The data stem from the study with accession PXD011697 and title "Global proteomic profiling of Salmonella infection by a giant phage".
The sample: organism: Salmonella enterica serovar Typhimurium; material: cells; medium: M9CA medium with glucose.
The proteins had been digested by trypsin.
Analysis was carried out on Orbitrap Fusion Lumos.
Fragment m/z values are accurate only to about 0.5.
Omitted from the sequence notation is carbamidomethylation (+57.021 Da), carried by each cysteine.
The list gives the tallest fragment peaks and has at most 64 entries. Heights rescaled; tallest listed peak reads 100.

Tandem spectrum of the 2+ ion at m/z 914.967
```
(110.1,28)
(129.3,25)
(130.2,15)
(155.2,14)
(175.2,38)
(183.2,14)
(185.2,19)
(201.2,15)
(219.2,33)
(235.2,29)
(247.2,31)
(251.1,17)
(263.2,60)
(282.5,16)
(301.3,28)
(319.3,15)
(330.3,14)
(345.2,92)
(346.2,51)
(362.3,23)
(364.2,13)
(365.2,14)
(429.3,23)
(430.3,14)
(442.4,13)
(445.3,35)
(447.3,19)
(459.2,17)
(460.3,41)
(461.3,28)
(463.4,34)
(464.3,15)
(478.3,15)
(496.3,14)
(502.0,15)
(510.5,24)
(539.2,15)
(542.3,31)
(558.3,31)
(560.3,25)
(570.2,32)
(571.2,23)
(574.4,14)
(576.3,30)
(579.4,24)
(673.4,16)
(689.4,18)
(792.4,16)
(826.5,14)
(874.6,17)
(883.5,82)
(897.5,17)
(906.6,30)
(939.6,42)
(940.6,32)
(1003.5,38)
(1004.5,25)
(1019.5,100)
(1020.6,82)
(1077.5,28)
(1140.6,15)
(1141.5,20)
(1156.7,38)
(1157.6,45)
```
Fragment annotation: y1 +R = 175.2 | y3 +GL = 345.2 | y4 +D = 460.3 | y9 = 1019.5 | y9 2+ = 510.5 | y10 +H = 1156.7 | b2 +M[Oxidation]V = 247.2 | b4 +VT = 447.3 | b5 +L = 560.3 | b6 +I = 673.4 | y4-H2O = 442.4 | y5-NH3 = 558.3 | b4-H2O = 429.3 | b5-H2O = 542.3 | a2 = 219.2 | imm H = 110.1
Shortlist:
  M[Oxidation]VVTLIHPIAM[Dioxidation]DDGLR (0.85)
Mods: oxidation on M1 and dioxidation on M11 | Theoretical neutral mass: 1827.9223 Da | Matched intensity: 32% | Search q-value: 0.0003